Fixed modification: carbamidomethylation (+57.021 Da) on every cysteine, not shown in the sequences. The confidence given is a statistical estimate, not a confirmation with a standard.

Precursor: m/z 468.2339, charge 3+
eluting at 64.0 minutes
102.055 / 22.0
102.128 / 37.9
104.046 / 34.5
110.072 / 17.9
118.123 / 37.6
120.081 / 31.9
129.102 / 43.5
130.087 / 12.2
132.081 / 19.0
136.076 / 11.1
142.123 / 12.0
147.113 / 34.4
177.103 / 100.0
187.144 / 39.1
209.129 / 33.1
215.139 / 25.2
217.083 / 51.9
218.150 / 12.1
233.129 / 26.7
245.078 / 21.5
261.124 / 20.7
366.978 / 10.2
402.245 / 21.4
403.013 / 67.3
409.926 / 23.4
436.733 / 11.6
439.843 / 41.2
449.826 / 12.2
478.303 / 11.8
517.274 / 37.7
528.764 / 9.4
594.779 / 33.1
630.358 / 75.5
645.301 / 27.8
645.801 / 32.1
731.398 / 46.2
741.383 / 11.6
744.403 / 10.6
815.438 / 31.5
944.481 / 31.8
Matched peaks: 102.06 is imm(E); 110.07 is imm(H); 120.08 is imm(F); 129.10 is y1-H2O; 130.09 is y1-NH3; 147.11 is y1; 187.14 is a2; 215.14 is b2; 218.15 is y2; 478.30 is y4; 594.78 is y10 2+; 645.30 is y11 2+; 645.80 is y11 2+ iso1; 744.40 is y6; 815.44 is y7; 944.48 is y8
Putative peptide: LTDEEAEHFLAK
Estimated confidence: 99%
Molecular formula: C62H95N15O22 | Calculated mass: 1401.6776 Da | Precursor error: +1.6 ppm | Explained intensity: 35% | Bond coverage: 8 of 11 | Measured neutral mass: 1401.680 Da | Order taken from the database: D3-E4, E7-H8, F9-L10

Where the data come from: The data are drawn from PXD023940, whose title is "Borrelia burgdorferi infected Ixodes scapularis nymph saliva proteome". Sample details: organism: Ixodes scapularis; material: saliva. Digest: trypsin. Mass spectrometer used: Q Exactive.